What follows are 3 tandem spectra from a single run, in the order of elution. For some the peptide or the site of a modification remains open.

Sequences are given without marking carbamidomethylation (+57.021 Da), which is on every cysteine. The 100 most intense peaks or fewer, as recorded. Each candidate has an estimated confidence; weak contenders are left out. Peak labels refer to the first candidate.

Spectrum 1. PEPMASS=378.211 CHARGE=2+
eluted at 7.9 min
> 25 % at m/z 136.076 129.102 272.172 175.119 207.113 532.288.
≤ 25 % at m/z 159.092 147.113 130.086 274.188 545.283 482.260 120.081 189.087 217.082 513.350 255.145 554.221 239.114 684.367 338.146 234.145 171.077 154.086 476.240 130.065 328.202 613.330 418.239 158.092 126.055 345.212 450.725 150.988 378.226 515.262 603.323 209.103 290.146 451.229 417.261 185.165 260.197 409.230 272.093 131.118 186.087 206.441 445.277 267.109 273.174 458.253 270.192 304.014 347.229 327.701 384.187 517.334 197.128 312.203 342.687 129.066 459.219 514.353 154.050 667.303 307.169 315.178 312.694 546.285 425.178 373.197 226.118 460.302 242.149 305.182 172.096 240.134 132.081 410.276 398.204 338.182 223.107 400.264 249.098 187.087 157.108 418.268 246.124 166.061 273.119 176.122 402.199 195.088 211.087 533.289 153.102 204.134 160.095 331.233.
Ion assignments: no assignments
ID: unidentified

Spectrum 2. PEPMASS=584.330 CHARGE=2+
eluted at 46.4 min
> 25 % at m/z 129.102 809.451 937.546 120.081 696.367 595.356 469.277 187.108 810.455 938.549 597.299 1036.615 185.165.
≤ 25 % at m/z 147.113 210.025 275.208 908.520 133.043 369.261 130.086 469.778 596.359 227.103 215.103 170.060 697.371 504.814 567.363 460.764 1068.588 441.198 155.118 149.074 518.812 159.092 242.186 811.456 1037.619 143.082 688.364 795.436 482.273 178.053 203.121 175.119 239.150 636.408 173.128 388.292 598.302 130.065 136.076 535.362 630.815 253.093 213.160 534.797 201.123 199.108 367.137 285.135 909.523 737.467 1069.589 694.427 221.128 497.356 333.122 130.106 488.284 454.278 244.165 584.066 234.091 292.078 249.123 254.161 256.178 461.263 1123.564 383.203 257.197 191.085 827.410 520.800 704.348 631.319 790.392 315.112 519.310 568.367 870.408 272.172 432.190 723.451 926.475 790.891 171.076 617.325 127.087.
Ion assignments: no assignments
ID: none found

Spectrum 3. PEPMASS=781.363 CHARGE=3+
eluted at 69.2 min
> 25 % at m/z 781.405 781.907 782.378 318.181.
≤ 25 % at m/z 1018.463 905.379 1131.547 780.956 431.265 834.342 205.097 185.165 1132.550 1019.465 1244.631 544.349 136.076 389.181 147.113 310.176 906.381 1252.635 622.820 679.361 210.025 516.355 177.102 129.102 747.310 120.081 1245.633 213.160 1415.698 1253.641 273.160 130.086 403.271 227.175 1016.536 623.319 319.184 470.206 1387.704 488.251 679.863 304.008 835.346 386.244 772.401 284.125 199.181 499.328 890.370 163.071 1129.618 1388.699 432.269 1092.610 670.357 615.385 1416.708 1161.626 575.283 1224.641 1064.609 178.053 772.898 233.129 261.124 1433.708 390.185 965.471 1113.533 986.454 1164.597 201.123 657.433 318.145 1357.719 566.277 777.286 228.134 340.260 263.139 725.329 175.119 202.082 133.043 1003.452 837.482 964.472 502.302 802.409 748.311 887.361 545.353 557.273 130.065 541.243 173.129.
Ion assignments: no assignments
ID: none found

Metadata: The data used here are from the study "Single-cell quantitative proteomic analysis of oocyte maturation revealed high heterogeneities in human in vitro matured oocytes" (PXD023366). Sample source (organism): Homo sapiens. Conditions of this sample: material: oocyte (single cell); time: metaphase II; treatment: in vivo maturation. Peptides were generated by digestion with trypsin. Peptides were fragmented with HCD and the spectra were recorded on Q Exactive HF.